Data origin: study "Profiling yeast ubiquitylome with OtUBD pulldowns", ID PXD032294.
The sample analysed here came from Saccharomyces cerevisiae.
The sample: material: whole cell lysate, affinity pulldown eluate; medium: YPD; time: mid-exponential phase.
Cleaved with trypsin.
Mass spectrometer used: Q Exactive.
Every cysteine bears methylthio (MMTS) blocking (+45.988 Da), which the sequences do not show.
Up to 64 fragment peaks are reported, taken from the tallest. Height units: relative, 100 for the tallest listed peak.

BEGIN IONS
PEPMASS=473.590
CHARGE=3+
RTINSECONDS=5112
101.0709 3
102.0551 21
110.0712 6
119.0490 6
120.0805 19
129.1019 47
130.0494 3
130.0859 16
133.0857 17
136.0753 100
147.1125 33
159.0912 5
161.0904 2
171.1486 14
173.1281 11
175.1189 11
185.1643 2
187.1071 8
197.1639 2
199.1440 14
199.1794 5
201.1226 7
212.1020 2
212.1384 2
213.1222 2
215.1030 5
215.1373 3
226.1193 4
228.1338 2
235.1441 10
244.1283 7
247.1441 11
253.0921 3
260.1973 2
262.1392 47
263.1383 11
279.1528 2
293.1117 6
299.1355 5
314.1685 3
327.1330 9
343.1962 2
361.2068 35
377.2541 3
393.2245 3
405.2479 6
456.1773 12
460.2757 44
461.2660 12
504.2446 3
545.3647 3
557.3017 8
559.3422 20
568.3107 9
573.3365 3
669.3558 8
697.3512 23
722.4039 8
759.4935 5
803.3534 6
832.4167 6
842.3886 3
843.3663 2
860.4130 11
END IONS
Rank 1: KIYYEYVVVDK
Confidence: confident, 99%
Alternatives: -
Mods: none
Chemical formula: C69H103N13O19
Theoretical neutral mass: 1417.7493 Da
Intensity explained: 75%
Source protein: Uracil permease (FUR4, P05316)
Protein positions: 74-84
Protein's organism: Saccharomyces cerevisiae
Observed mass: 1417.748 Da
Order not shown by the fragments: K1-Y3
Marked peaks: 102.0551 (imm. E) | 129.1019 (y1-H2O) | 130.0859 (y1-NH3) | 136.0753 (imm. Y) | 147.1125 (y1) | 171.1486 (int VV-CO) | 187.1071 (int VD-CO) | 199.1440 (int VV) | 215.1030 (int VD) | 235.1441 (int YV-CO) | 244.1283 (y2-H2O) | 262.1392 (y2) | 263.1383 (int YV) | 293.1117 (int YE) | 299.1355 (int YY-CO) | 314.1685 (int VVD) | 327.1330 (int YY) | 343.1962 (y3-H2O) | 361.2068 (y3) | 377.2541 (a3) | 405.2479 (b3) | 456.1773 (int YYE) | 460.2757 (y4) | 559.3422 (y5) | 568.3107 (b4) | 669.3558 (a5) | 697.3512 (b5) | 722.4039 (y6) | 832.4167 (a6) | 860.4130 (b6)